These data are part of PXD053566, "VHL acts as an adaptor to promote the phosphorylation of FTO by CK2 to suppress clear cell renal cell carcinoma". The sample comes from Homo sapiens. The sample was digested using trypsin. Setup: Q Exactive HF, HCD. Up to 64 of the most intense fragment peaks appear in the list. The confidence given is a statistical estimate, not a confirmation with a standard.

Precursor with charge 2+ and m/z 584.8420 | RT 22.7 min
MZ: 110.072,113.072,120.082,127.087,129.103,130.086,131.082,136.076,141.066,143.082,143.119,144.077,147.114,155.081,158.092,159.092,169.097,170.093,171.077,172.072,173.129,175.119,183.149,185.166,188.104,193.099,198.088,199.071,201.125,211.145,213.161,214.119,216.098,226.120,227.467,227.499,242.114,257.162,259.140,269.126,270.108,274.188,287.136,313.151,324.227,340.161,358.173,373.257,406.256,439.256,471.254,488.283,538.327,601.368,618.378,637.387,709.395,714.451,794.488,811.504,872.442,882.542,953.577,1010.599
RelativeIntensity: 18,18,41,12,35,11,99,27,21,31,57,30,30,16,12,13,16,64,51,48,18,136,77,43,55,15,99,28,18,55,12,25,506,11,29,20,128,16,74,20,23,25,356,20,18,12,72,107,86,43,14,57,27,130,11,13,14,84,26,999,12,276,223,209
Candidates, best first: {"(cam)-TGAAPIIDVVR": 0.80}
Precursor neutral mass: 1167.669 Da
Fragment annotation:
131.082: a1
143.082: AA internal
158.092: y1-NH3
169.097: AP internal
175.119: y1
183.149: PI-CO internal
188.104: a2
198.088: b2-H2O
211.145: PI internal
216.098: b2
257.162: y2-NH3
259.140: a3
269.126: b3-H2O
274.188: y2
287.136: b3
324.227: PII internal
340.161: b4-H2O
358.173: b4
373.257: y3
406.256: y7²⁺
439.256: PIID internal
471.254: y4-NH3
488.283: y4
538.327: PIIDV internal
601.368: y5
714.451: y6
811.504: y7
882.542: y8
953.577: y9
1010.599: y10